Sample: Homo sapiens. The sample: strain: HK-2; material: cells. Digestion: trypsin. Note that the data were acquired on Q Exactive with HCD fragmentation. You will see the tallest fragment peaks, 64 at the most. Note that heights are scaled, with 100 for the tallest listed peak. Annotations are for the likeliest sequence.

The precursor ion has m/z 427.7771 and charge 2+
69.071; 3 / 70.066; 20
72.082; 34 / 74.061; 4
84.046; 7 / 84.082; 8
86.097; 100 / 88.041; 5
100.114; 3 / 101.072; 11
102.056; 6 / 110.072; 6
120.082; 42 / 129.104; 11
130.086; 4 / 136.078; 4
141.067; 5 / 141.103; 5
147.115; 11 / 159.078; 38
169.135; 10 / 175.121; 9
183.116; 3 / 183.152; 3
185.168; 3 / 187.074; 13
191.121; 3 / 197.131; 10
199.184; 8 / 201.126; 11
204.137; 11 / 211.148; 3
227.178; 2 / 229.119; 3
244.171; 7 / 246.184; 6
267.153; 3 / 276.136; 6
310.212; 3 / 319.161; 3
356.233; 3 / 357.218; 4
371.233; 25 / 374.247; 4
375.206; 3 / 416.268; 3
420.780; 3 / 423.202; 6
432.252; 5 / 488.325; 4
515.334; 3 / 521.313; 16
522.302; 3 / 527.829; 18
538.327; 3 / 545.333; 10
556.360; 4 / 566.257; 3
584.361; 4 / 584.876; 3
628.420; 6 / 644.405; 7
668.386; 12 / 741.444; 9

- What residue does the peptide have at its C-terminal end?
  Lysine, symbol K.

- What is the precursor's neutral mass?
  853.540 Da [(m/z − 1.00728) × 2].

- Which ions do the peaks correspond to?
  - 147.12: y1+
- 204.14: y2+
- 319.16: y3+
- 432.25: y4+
- 545.33: y5+
- 644.41: y6+
- 741.44: y7+
- 371.23: y7++
- 211.15: b2+
- 310.21: b3+
- 129.10: y1-H2O+
- 130.09: y1-NH3+
- 183.15: a2+
- 169.14: internal-PV-CO
- 197.13: internal-PV
- 199.18: internal-IL-CO
- 201.13: internal-LD-CO
- 227.18: internal-IL
- 229.12: internal-LD
- 538.33: internal-PVILD
- 70.07: Imm-P
- 72.08: Imm-V
- 84.08: Imm-K-NH3
- 86.10: Imm-L/I
- 88.04: Imm-D

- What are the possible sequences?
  {"IPVILDGK": "very strong"}

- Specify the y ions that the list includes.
  y1, y2, y3, y4, y5, y6 and y7.

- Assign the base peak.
  That's Imm-L/I at m/z 86.097, in other words the immonium ion of leucine or isoleucine.